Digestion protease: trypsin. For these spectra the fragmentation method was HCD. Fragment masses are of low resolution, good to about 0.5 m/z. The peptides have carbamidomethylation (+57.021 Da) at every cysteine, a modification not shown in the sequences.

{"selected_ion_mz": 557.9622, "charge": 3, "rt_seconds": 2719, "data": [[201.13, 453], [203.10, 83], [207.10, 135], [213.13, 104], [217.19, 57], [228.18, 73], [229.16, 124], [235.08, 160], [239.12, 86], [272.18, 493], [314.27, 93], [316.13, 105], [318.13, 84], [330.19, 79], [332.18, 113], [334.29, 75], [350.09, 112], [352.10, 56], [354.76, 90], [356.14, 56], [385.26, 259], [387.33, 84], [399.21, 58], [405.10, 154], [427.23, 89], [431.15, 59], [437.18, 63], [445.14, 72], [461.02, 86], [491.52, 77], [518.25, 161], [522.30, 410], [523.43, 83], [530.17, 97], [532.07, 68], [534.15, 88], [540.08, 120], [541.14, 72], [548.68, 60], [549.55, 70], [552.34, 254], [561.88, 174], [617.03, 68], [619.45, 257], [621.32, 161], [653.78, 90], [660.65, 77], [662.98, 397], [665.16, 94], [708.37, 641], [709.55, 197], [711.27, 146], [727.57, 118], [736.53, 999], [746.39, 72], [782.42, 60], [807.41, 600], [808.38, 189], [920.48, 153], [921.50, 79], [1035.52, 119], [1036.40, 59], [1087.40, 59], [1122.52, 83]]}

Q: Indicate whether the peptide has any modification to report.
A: The answer is no.

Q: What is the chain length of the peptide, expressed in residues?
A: The peptide has 15 residues.

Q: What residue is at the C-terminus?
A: That is arginine (R).

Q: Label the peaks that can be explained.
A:
y2	272.18
y3	385.26
y4	522.30
y5	621.32
y6	708.37
y6²⁺	354.76
y7	807.41
y8	920.48
y8²⁺	461.02
y9	1035.52
y9²⁺	518.25
y10	1122.52
y10²⁺	561.88
y11²⁺	619.45
y12²⁺	662.98
y13²⁺	736.53
b2	201.13
y12-H2O²⁺	653.78
b3-H2O	330.19
y4 M+1	523.43
y6 M+1	709.55
y7 M+1	808.38
y8 M+1	921.50
y9 M+1	1036.40

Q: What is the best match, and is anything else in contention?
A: TVFSDSDIVSVHLPR
Estimated probability: 0.99